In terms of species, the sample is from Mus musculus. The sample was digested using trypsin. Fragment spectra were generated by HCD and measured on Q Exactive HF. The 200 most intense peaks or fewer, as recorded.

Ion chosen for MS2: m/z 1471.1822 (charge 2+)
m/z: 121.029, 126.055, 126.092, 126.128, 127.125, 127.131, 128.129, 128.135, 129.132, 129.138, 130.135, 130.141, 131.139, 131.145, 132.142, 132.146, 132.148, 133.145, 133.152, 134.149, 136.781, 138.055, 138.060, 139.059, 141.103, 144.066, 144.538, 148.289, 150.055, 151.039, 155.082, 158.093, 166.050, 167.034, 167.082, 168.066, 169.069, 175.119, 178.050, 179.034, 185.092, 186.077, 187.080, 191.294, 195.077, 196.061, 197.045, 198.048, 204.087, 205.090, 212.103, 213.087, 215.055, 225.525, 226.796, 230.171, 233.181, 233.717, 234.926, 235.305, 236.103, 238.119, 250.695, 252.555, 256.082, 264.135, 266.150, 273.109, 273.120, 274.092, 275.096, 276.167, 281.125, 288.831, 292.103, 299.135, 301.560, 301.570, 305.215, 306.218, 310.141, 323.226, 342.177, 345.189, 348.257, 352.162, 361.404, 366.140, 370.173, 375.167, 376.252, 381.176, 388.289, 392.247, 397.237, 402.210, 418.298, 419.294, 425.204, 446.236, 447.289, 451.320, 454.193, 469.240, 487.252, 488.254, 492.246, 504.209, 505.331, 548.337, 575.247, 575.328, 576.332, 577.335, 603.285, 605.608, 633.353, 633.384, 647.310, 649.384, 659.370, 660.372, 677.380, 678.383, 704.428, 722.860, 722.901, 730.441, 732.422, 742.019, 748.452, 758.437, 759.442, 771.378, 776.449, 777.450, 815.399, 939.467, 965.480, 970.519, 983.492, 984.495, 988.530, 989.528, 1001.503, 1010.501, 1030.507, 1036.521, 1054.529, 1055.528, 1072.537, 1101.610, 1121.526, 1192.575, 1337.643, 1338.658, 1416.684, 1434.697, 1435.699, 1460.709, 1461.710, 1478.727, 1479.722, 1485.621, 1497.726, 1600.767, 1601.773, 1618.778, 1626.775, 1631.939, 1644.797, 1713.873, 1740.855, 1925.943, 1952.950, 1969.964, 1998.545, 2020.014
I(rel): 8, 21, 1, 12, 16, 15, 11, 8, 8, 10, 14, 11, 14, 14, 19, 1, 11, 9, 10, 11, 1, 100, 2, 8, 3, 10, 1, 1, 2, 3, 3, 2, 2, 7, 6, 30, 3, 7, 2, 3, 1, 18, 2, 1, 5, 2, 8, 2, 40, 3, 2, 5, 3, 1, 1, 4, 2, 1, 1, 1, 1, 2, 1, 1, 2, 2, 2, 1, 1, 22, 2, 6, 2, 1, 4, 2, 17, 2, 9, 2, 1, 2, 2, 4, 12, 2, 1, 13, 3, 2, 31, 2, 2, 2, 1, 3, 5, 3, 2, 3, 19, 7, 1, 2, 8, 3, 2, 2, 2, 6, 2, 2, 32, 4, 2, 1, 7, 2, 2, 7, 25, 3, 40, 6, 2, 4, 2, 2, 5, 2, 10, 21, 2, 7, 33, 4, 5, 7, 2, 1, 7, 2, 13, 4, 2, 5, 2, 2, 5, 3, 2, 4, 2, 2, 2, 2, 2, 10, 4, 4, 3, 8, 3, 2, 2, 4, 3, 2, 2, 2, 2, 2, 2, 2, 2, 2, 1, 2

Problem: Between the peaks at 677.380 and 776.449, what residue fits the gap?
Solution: The observed gap, 99.069, agrees with the residue mass of valine (V), 99.068.

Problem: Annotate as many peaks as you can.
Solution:
- y1, 175.119
- y2, 276.167
- b1, 376.252
- b2, 447.289
- b3, 576.332
- b4, 677.380
- b5, 776.449
- b7, 988.530
- b8, 1101.610
- y1-NH3, 158.093
- y3-H3PO4, 345.189
- y4-H3PO4, 446.236
- y6-H3PO4, 647.310
- y8-H3PO4, 815.399
- y10-H3PO4, 983.492
- y11-H3PO4, 1054.529
- y15-H3PO4, 1478.727
- b4-H2O, 659.370
- b5-H2O, 758.437
- b7-H2O, 970.519
- a1, 348.257
- a2, 419.294
- a3, 548.337
- a4, 649.384
- a5, 748.452
- int PAP, 266.150
- int ASN, 273.120
- int PASN, 370.173
- int PPTE, 425.204
- tag ion, 305.215
- tag reporter, 126.128
- tag reporter, 127.125
- tag reporter, 127.131
- tag reporter, 128.129
- tag reporter, 128.135
- tag reporter, 129.132
- tag reporter, 129.138
- tag reporter, 130.135
- tag reporter, 130.141
- tag reporter, 131.139
- tag reporter, 131.145
- tag reporter, 132.142
- tag reporter, 132.146
- tag reporter, 132.148
- tag reporter, 133.145
- tag reporter, 133.152
- tag reporter, 134.149
- tag ion isotope, 306.218
- b3 isotope, 577.335
- b4-H2O isotope, 660.372
- b4 isotope, 678.383
- b5-H2O isotope, 759.442
- b5 isotope, 777.450
- y10-H3PO4 isotope, 984.495
- b7 isotope, 989.528
- y11-H3PO4 isotope, 1055.528
- y15-H3PO4 isotope, 1479.722

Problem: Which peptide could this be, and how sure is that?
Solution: [+304.2071]-AAETVPDLPS[+79.9663]PPTEAPAPASNTS[+79.9663]TR - 85% / [+304.2071]-AAETVPDLPS[+79.9663]PPTEAPAPASNT[+79.9663]STR - 5%

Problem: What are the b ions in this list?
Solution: b1, b2, b3, b4, b5, b7 and b8.

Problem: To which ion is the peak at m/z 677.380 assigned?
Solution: That's b4 at m/z 677.380, in other words the first 4 residues (AAET), charge 1+.

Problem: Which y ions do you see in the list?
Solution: y1 and y2.

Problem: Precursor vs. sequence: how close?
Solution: Theoretical m/z = 1471.1813, thus error = +0.6 ppm.